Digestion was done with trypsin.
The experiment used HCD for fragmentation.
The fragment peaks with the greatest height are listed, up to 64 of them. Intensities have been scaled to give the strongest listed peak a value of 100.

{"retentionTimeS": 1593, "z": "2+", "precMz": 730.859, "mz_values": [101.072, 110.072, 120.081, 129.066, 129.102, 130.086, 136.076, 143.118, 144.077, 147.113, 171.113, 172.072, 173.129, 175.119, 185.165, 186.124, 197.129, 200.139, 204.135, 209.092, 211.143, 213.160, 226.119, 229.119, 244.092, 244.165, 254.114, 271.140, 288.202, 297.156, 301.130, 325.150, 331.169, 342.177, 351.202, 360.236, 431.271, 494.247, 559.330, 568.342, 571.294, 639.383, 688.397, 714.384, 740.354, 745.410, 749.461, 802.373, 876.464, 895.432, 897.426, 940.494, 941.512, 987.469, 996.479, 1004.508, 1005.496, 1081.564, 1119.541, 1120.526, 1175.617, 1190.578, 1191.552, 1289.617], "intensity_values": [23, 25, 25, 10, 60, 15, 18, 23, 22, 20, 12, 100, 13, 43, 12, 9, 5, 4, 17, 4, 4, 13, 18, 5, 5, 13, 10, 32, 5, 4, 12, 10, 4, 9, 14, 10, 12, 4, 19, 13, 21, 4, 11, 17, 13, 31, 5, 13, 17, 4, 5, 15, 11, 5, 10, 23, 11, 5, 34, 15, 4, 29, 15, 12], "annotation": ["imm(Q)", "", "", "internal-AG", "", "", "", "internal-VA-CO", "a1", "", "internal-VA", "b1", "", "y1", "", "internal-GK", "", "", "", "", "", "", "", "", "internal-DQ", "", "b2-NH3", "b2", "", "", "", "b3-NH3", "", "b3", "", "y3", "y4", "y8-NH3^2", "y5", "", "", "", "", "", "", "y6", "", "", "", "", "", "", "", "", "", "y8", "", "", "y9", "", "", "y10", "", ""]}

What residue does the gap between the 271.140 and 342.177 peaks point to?
The difference is 71.037, which corresponds to alanine (A), residue mass 71.037.

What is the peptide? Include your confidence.
(+43.01)-QVADQMWQAGKR
How sure: 99%